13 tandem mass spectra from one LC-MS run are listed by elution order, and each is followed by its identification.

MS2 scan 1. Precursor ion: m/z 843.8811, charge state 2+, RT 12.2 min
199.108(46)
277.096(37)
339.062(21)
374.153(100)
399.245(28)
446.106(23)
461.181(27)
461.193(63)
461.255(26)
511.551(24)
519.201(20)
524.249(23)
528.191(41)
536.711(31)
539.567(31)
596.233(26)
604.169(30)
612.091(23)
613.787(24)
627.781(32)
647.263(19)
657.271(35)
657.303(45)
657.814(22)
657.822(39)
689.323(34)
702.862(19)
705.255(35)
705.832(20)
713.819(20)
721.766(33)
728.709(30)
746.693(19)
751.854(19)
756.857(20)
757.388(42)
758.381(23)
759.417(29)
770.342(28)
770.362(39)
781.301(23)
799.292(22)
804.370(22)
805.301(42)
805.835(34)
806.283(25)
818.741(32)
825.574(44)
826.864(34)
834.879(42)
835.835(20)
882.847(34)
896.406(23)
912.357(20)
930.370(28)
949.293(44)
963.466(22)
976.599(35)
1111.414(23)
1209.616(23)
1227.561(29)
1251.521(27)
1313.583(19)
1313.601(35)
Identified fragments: 374.153 = y3, 461.193 = y4, 613.787 = b12²⁺, 657.303 = b13²⁺, 705.832 = b14²⁺, 713.819 = y14²⁺, 757.388 = b7, 770.342 = b15²⁺, 834.879 = prec-H2O²⁺, 912.357 = y9-H2O, 930.370 = y9, 1313.601 = b13
Rank 1: YPAKPEAPGEDASPEE
Est. probability: 0.90
PTMs: none; Monoisotopic mass: 1685.7421 Da; Error: +3.3 ppm; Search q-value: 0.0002

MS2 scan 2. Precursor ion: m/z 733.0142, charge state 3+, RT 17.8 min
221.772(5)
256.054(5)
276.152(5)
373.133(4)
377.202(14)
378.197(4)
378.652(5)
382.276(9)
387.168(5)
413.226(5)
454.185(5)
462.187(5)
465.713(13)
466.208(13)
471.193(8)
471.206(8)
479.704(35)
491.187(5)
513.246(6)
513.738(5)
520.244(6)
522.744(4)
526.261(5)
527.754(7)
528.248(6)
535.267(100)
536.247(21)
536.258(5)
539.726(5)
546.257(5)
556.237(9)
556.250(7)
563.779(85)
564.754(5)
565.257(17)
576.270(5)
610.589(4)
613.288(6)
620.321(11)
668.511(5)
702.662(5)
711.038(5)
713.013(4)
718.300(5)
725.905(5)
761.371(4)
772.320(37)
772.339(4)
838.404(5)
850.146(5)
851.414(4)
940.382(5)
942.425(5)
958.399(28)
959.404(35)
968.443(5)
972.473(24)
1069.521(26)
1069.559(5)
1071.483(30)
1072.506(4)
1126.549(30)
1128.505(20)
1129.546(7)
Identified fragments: 276.152 = y2, 377.202 = y3, 471.193 = b8-NH3²⁺, 479.704 = b8²⁺, 526.261 = y10-H2O²⁺, 535.267 = y10²⁺, 536.247 = b9²⁺, 556.250 = b10-NH3²⁺, 563.779 = y11²⁺, 564.754 = b10²⁺, 613.288 = b11²⁺, 620.321 = y12²⁺, 761.371 = y7, 772.320 = b7, 940.382 = b8-H2O, 958.399 = b8, 972.473 = y9, 1069.521 = y10, 1071.483 = b9, 1126.549 = y11, 1128.505 = b10
Rank 1: NGKDQNDWIGPPNNNGVTKE
Est. probability: 0.90
PTMs: none; Monoisotopic mass: 2196.0196 Da; Error: +0.5 ppm; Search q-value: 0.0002

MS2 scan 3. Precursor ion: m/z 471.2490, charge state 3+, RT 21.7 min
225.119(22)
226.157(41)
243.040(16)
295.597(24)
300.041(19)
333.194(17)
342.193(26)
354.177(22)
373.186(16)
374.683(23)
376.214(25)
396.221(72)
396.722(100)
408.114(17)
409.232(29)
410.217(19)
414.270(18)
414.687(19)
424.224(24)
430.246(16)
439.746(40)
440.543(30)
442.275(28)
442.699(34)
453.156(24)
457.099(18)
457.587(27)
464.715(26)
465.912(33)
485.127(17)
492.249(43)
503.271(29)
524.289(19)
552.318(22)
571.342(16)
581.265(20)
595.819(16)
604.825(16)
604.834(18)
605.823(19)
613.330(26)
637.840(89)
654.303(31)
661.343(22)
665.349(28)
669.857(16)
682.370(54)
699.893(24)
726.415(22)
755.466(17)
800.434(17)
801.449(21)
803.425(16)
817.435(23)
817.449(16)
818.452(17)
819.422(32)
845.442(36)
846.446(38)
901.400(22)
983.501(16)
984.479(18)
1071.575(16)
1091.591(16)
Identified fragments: 333.194 = y2, 410.217 = b7²⁺, 430.246 = y3, 595.819 = b10-NH3²⁺, 637.840 = y10²⁺, 819.422 = b7
Rank 1: HPSRMPIYPKW
Est. probability: 0.90
PTMs: none; Monoisotopic mass: 1410.7231 Da; Error: +1.5 ppm; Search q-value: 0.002

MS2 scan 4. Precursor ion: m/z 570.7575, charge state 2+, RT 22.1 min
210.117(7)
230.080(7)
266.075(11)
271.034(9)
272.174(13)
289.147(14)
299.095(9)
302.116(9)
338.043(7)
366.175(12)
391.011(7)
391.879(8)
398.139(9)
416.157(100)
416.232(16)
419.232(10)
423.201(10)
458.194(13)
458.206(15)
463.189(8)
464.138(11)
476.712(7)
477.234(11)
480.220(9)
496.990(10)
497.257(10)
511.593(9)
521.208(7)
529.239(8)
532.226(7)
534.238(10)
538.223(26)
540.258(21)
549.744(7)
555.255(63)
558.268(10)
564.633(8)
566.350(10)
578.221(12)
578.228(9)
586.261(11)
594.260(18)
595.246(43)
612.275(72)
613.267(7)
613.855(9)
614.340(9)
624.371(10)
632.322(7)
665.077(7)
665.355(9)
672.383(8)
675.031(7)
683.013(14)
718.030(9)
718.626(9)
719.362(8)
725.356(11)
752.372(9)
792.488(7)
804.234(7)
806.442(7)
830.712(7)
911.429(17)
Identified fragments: 230.080 = b2, 366.175 = GPPN internal, 398.139 = b3-H2O, 416.157 = b3, 423.201 = PPNN internal, 458.194 = y4, 529.239 = b4, 538.223 = y5-NH3, 555.255 = y5, 558.268 = a5, 586.261 = b5, 595.246 = y6-NH3, 612.275 = y6, 725.356 = y7, 911.429 = y8
Rank 1: NDWIGPPNNN
Est. probability: 0.99
PTMs: none; Monoisotopic mass: 1139.4996 Da; Error: +0.8 ppm; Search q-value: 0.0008

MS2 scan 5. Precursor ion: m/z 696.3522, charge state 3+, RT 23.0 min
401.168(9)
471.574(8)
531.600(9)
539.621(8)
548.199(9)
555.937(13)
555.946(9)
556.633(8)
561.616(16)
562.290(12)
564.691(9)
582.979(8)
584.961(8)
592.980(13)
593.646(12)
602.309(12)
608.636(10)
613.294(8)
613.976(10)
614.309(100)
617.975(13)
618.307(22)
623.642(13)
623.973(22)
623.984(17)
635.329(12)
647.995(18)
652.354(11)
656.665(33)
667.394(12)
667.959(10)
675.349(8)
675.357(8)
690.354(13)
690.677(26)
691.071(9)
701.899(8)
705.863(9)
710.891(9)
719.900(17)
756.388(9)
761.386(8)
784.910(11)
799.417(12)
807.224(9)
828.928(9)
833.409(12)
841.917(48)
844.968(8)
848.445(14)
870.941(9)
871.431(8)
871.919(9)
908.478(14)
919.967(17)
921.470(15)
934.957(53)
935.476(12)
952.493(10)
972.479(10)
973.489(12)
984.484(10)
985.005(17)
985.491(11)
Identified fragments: 401.168 = b3, 548.199 = b4, 690.354 = prec-H2O³⁺, 690.677 = prec-NH3³⁺, 710.891 = y13-H2O²⁺, 719.900 = y13²⁺, 756.388 = b13²⁺, 833.409 = b15-NH3²⁺, 841.917 = b15²⁺, 934.957 = b16²⁺, 972.479 = y17²⁺, 984.484 = b17²⁺
Rank 1: [+42.0106]-TEQM[+15.9949]TLRGTLKGHNGWVT
Est. probability: 0.90
PTMs: acetylation on the N-terminus and oxidation on M4; Monoisotopic mass: 2086.0266 Da; Error: +3.9 ppm; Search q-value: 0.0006

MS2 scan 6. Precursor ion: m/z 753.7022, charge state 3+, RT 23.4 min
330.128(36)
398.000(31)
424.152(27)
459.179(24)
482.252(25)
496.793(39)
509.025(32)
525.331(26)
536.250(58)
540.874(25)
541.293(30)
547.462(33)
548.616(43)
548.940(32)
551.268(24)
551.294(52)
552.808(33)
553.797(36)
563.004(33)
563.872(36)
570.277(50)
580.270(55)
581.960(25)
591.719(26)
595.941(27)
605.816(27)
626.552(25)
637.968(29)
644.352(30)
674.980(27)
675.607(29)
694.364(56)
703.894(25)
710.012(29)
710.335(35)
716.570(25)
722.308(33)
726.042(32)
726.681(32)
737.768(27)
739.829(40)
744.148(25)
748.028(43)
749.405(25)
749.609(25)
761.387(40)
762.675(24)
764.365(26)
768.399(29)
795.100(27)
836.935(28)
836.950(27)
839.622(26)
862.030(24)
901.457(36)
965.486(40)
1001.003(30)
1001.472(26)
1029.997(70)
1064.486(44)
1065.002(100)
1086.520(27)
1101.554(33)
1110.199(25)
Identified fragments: 330.128 = b3, 459.179 = b4, 536.250 = b10²⁺, 570.277 = y5, 694.364 = y13²⁺, 748.028 = prec-NH3³⁺, 965.486 = y18²⁺, 1029.997 = y19²⁺, 1064.486 = b20²⁺, 1101.554 = y10
Rank 1: AEEEEGVQKASPLPHSPPDEL
Est. probability: 0.90
PTMs: none; Monoisotopic mass: 2258.0703 Da; Error: +6.4 ppm; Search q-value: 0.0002

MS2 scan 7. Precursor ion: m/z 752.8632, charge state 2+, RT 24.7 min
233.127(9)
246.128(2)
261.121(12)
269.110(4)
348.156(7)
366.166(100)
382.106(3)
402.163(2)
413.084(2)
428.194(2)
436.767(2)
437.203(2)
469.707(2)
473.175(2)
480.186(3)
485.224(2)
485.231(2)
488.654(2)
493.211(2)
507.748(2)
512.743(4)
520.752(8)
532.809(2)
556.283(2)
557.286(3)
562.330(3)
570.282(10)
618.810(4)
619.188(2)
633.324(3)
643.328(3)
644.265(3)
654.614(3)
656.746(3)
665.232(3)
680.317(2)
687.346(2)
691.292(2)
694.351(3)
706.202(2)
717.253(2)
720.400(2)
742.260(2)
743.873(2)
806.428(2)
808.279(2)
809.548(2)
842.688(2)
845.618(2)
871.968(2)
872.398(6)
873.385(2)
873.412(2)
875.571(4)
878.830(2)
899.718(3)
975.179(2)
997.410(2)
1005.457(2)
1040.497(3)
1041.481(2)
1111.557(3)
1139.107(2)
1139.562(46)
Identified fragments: 269.110 = y2, 348.156 = y3-H2O, 366.166 = y3, 428.194 = b7-NH3²⁺, 485.231 = b8²⁺, 520.752 = b9²⁺, 570.282 = b10²⁺, 618.810 = b11²⁺, 633.324 = y6, 872.398 = b7, 1040.497 = b9, 1111.557 = a10, 1139.562 = b10
Rank 1: NPNNREFPAVPYS
Est. probability: 0.90
PTMs: none; Monoisotopic mass: 1503.7106 Da; Error: +0.8 ppm; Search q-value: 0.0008

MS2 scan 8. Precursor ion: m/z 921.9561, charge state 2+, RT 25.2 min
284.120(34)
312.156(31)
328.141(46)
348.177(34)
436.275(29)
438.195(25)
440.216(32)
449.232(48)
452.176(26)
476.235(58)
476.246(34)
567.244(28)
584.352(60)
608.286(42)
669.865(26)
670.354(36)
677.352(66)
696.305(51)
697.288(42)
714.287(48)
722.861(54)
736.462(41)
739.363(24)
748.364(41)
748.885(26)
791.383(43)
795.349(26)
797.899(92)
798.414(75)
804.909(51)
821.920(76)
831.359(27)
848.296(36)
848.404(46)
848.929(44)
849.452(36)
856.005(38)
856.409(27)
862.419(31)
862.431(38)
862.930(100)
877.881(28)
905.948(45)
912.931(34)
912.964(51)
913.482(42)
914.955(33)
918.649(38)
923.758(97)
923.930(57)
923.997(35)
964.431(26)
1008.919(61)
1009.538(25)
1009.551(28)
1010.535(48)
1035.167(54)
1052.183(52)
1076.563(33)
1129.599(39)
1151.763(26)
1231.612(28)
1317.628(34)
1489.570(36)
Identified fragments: 284.120 = GPE internal, 348.177 = y3, 476.235 = y4, 567.244 = b6-H2O, 714.287 = b7, 739.363 = b14-H2O²⁺, 748.364 = b14²⁺, 797.899 = b15²⁺, 821.920 = y15²⁺, 848.929 = y16-NH3²⁺, 862.431 = b16²⁺, 912.964 = prec-H2O²⁺, 1129.599 = y10
Rank 1: EAGPETESPVRTLQVET
Est. probability: 0.90
PTMs: none; Monoisotopic mass: 1841.9007 Da; Error: -1.6 ppm; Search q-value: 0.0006

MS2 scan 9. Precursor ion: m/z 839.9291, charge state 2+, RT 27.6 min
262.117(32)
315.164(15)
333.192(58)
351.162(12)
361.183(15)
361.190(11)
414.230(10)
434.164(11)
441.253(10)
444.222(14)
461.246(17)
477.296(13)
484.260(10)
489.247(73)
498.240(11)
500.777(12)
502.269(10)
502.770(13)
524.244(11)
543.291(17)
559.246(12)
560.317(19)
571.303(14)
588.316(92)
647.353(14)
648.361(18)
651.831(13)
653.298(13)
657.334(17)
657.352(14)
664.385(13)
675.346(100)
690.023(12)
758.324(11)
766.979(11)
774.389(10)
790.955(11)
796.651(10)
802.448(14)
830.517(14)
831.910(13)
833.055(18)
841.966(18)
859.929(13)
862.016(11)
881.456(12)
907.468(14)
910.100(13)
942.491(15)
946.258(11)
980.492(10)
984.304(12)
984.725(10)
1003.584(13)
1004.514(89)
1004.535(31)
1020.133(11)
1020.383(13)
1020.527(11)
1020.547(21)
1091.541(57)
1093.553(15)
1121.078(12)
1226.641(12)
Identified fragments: 262.117 = b3, 333.192 = a4, 361.190 = b4, 489.247 = b5, 502.770 = y9²⁺, 560.317 = a6, 588.316 = b6, 647.353 = a7, 657.334 = b7-H2O, 675.346 = b7, 907.468 = y8, 1004.514 = y9, 1091.541 = y10
Rank 1: FGGVQVSPPNENVVVH
Est. probability: 0.90
PTMs: none; Monoisotopic mass: 1677.8475 Da; Error: -2.3 ppm; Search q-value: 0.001

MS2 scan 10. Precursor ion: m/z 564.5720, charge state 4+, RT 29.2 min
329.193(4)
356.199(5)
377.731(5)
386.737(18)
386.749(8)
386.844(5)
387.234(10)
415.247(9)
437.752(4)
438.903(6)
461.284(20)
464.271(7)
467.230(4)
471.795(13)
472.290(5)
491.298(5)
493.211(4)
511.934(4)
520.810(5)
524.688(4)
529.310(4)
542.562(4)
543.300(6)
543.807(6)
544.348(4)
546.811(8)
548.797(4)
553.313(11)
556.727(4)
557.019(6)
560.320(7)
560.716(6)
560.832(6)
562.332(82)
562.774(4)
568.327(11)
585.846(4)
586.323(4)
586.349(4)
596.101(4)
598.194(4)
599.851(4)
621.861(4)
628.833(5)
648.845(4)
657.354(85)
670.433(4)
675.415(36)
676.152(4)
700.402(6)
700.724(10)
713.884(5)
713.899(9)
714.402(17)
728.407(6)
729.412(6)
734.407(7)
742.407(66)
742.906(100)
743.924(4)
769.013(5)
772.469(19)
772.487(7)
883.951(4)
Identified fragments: 377.731 = y7-H2O²⁺, 386.737 = y7²⁺, 415.247 = y8²⁺, 461.284 = y4, 471.795 = y9²⁺, 529.310 = y10²⁺, 543.300 = b9²⁺, 543.807 = b9²⁺ M+1, 553.313 = b5, 560.320 = prec-NH3⁴⁺, 562.332 = y5, 568.327 = y15³⁺, 585.846 = y11²⁺, 586.349 = y11²⁺ M+1, 648.845 = b11-NH3²⁺, 657.354 = b11²⁺, 675.415 = y6, 700.402 = y19³⁺, 713.899 = b12²⁺, 742.407 = b13²⁺, 742.906 = b13²⁺ M+1, 772.469 = y7
Rank 1: RPAIDYNRVLDLGPITKRSA
Est. probability: 0.99
PTMs: none; Monoisotopic mass: 2254.2546 Da; Error: +1.9 ppm; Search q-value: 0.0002

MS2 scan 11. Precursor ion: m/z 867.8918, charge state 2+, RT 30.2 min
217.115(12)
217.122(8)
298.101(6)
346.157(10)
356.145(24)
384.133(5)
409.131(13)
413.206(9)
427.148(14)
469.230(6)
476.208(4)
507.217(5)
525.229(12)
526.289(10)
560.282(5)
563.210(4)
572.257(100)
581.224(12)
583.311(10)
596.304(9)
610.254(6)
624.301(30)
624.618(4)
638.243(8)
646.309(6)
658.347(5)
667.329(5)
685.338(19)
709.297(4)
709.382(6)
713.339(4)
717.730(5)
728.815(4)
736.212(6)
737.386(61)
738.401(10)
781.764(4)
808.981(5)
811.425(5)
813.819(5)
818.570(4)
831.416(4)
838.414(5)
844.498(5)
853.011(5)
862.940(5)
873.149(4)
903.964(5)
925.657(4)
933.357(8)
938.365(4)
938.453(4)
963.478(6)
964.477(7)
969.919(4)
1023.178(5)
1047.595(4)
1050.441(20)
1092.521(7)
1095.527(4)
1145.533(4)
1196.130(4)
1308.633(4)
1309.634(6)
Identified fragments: 217.115 = y2, 298.101 = b3, 346.157 = y3, 356.145 = EEP internal, 409.131 = b4-H2O, 413.206 = PSEV internal, 427.148 = b4, 469.230 = LPEE internal, 525.229 = PGGPSE internal, 526.289 = PSEVL internal, 563.210 = b6-H2O, 572.257 = y5, 581.224 = b6, 638.243 = b7, 667.329 = y6-H2O, 685.338 = y6, 933.357 = b10-H2O, 1050.441 = b11, 1145.533 = b12-H2O, 1308.633 = y13, 1309.634 = y13 M+1
Rank 1: [-17.0265]-QGEEPGGPSEVLPEEPT
Est. probability: 0.99
PTMs: cyclisation to pyroglutamate on the N-terminus; Monoisotopic mass: 1733.7632 Da; Error: +3.4 ppm; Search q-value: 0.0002

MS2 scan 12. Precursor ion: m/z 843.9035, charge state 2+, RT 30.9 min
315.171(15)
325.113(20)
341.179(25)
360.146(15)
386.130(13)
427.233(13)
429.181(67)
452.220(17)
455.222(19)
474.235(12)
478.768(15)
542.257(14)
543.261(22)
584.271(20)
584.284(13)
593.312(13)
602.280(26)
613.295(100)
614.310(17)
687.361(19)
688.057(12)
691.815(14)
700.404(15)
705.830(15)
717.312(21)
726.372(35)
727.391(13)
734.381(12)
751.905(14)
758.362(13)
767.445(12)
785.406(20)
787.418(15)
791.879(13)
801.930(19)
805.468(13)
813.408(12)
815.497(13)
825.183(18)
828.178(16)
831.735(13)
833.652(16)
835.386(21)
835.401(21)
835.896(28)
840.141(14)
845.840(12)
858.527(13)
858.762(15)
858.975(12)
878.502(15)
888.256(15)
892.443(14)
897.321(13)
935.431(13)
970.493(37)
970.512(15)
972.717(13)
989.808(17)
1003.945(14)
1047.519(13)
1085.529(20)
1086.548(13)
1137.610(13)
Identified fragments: 315.171 = b3, 429.181 = y4, 455.222 = b5-H2O, 542.257 = y5, 543.261 = y10²⁺, 584.271 = b6-H2O, 602.280 = b6, 613.295 = y6, 717.312 = b7, 726.372 = y7, 835.386 = prec-NH3²⁺, 970.493 = y9, 1085.529 = y10
Rank 1: ISNSAEDPFIAIHADS
Est. probability: 0.90
PTMs: none; Monoisotopic mass: 1685.7897 Da; Error: +1.6 ppm; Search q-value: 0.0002

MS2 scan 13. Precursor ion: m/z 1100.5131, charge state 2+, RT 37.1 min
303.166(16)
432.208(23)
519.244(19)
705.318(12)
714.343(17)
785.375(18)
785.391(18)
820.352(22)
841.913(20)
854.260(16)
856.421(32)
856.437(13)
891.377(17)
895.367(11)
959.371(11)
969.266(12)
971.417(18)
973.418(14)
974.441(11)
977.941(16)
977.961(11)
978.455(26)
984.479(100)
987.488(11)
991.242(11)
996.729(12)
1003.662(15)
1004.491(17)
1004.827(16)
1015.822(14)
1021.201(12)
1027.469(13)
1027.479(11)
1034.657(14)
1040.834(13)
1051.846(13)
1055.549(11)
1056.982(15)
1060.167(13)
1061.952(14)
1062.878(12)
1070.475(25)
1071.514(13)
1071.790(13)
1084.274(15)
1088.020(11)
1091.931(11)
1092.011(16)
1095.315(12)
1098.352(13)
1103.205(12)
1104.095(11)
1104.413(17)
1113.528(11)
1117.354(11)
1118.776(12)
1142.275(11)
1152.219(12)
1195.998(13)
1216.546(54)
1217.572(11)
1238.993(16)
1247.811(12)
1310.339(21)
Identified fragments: 303.166 = y3, 432.208 = y4, 519.244 = y5, 705.318 = y6, 714.343 = b7, 785.375 = b8, 820.352 = y7, 856.421 = b9, 891.377 = y8, 973.418 = y9-NH3, 984.479 = b10, 1092.011 = prec-NH3²⁺, 1216.546 = y11
Rank 1: APAPEFTAAQPEVADWSEGVQ
Est. probability: 0.99
PTMs: none; Monoisotopic mass: 2199.0120 Da; Error: -0.2 ppm; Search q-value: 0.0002

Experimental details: The sample analysed here came from Mus musculus. Experimental condition: material: pancreas; extract: endogenous peptide extract. Undigested sample; no protease applied. Mass spectrometer: timsTOF HT.